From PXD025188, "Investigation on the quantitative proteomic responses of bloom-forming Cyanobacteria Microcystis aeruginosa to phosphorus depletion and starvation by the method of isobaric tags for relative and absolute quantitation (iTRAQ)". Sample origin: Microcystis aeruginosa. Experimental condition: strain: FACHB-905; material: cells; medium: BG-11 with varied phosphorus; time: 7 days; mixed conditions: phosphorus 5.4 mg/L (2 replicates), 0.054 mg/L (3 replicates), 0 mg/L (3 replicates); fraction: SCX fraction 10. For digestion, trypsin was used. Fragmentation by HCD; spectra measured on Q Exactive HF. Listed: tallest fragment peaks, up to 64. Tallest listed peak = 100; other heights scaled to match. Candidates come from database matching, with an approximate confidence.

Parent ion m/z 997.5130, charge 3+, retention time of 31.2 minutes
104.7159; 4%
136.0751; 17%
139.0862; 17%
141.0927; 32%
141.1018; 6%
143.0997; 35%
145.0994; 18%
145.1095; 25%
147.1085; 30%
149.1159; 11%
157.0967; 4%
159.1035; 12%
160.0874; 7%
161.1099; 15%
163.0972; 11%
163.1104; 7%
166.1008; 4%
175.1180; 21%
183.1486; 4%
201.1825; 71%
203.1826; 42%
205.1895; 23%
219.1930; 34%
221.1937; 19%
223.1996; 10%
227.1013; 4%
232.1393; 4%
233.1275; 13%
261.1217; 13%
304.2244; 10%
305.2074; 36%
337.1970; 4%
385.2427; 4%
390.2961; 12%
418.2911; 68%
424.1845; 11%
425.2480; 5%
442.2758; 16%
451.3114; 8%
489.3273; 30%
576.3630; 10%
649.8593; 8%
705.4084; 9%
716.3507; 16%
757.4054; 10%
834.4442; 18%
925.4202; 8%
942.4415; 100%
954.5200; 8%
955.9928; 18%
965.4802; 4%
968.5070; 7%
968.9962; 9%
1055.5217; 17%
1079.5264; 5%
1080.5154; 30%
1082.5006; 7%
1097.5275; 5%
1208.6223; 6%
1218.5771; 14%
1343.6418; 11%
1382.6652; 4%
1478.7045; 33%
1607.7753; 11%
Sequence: (+304.21)-LASEEMDK(+304.21)PYYIPENC(+57.02)PIGR (0.99)
Modifications: an iTRAQ 8-plex tag on the N-terminus, an iTRAQ 8-plex tag on K8 and carbamidomethylation on C16
Formula: C118[13C]14H208N32[15N]2O40S2
Matched intensity: 46%
From protein: Fructose-1,6-bisphosphatase class 1 (fbp, B0JH56)
Position in protein: 104-123
Organism: Microcystis aeruginosa
Peak identities:
y1	175.1180
y2	232.1393
y4	442.2758
y6	716.3507
y8	942.4415
y9	1055.5217
y10	1218.5771
y12	1478.7045
y13++	955.9928
b1	418.2911
b2	489.3273
b3	576.3630
b4	705.4084
b5	834.4442
b6	965.4802
b7	1080.5154
b11++	968.5070
y4-NH3	425.2480
y8-NH3	925.4202
a1	390.2961
internal-PE	227.1013
internal-PY-CO	233.1275
internal-PY	261.1217
internal-PYY	424.1845
immonium Y	136.0751